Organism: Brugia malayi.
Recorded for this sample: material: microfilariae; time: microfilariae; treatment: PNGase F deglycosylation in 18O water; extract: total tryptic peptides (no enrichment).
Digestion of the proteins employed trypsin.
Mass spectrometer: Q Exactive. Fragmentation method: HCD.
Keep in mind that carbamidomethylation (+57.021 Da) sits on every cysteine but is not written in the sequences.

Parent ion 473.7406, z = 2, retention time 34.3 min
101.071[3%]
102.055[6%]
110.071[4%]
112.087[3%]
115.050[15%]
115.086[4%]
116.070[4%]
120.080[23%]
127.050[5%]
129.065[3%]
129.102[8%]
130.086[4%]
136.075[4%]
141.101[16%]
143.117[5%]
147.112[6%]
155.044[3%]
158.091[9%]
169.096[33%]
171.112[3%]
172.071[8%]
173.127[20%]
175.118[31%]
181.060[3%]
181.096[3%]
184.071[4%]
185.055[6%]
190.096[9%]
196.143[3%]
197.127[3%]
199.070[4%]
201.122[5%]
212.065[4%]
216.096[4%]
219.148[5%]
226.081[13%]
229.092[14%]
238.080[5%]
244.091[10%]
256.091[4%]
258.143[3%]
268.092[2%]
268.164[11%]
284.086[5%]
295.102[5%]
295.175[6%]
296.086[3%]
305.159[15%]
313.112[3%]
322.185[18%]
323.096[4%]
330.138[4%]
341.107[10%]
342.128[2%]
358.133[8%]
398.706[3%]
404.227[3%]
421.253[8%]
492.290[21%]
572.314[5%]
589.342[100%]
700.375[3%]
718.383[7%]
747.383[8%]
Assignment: GGNEPAVFR (confidence 99%)
PTMs: none | Chemical formula: C41H63N13O13 | Precursor error: -0.2 ppm | Cleavages seen: 7 of 8 | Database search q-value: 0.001 | Observed mass: 945.467 Da
Assigned peaks: 175.118: y1; 322.185: y2; 421.253: y3; 492.290: y4; 589.342: y5; 295.175: y5++; 718.383: y6; 115.050: b2; 229.092: b3; 358.133: b4; 158.091: y1-NH3; 305.159: y2-NH3; 404.227: y3-NH3; 572.314: y5-NH3; 700.375: y6-H2O; 212.065: b3-NH3; 341.107: b4-NH3; 330.138: a4; 141.101: int PA-CO; 143.117: int AV-CO; 169.096: int PA; 171.112: int AV; 172.071: int GN; 216.096: int NE-CO; 226.081: int NE-H2O; 244.091: int NE; 268.164: int PAV; 102.055: imm E; 112.087: imm R-NH3; 120.080: imm F